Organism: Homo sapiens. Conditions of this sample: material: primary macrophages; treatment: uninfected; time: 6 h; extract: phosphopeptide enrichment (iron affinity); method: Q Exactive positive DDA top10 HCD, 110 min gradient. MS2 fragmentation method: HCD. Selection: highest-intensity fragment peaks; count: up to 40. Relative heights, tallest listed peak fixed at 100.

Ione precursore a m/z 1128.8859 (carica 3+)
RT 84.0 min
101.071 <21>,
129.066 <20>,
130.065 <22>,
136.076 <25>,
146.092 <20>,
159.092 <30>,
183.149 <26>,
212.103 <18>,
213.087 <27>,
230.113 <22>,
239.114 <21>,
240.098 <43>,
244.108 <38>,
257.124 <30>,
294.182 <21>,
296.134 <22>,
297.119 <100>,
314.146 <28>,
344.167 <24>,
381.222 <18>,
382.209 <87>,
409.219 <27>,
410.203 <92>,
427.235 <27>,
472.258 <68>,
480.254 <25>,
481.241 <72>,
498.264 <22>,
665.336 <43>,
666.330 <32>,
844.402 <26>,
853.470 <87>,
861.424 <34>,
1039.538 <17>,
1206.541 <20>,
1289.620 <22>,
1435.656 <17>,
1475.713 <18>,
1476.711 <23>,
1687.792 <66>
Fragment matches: 472.26: y4 | 853.47: y8 | 1039.54: y10 +AD | 1289.62: y12 +SY | 1475.71: y13 +W | 1687.79: y15 +PD | 844.40: y15++ | 257.12: b2 +QQ | 314.15: b3 +G | 427.24: b4 +L | 498.26: b5 +A | 239.11: b2-H2O | 240.10: b2-NH3 | 296.13: b3-H2O | 297.12: b3-NH3 | 409.22: b4-H2O | 410.20: b4-NH3 | 480.25: b5-H2O | 481.24: b5-NH3 | 665.34: b7-H2O | 666.33: b7-NH3 | 101.07: a1 | 212.10: int NP | 213.09: int PD | 136.08: immonium Y | 159.09: immonium W | 1476.71: y13 iso1
Possible identities:
#1 QQGLAANPSGYGPLTELPDWSYADGRPAPPMK | high
Precursor error: +3.4 ppm | Intensity explained: 74% | Cleavages seen: 10 of 31 | Precursor neutral mass: 3383.636 Da